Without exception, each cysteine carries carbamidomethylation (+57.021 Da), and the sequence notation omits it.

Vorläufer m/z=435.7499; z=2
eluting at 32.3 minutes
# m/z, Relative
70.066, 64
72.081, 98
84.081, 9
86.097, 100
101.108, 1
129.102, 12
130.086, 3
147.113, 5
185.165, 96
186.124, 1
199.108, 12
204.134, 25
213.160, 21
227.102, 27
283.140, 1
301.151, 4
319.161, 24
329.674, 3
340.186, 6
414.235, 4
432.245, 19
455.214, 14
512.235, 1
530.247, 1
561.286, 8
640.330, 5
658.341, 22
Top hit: VLPELN[Deamidated]GK
Certainty: 0.99
Modified residues: deamidation on N6
Theoretical neutral mass: 869.4858 Da
Backbone bonds with an ion: 6 of 7
From protein: Glyceraldehyde-3-phosphate dehydrogenase A (gapA, P0A9B4)
Protein positions: 218-225
Species: Escherichia coli
Observed mass: 869.485 Da
Order not shown by the fragments: V1-L2
Ions assigned: 147.113 y1, 204.134 y2, 319.161 y3, 432.245 y4, 561.286 y5, 658.341 y6, 329.674 y6++, 213.160 b2, 129.102 y1-H2O, 130.086 y1-NH3, 186.124 y2-H2O, 301.151 y3-H2O, 414.235 y4-H2O, 640.330 y6-H2O, 185.165 a2, 199.108 int. PE-CO, 227.102 int. PE, 340.186 int. LPE, 455.214 int. PELN[Deamidated], 512.235 int. PELN[Deamidated]G, 70.066 imm(P), 72.081 imm(V), 84.081 imm(K-NH3), 86.097 imm(L/I), 101.108 imm(K)

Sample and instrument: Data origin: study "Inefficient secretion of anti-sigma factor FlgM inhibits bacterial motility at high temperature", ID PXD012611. In terms of species, the sample is from Escherichia coli. The sample: run type: fraction series; material: cells; pool: peptides of all growth temperatures (37°C and 42°C); extract: high pH reversed-phase peptide fraction. The digest was prepared with trypsin. Spectra were acquired on Q Exactive.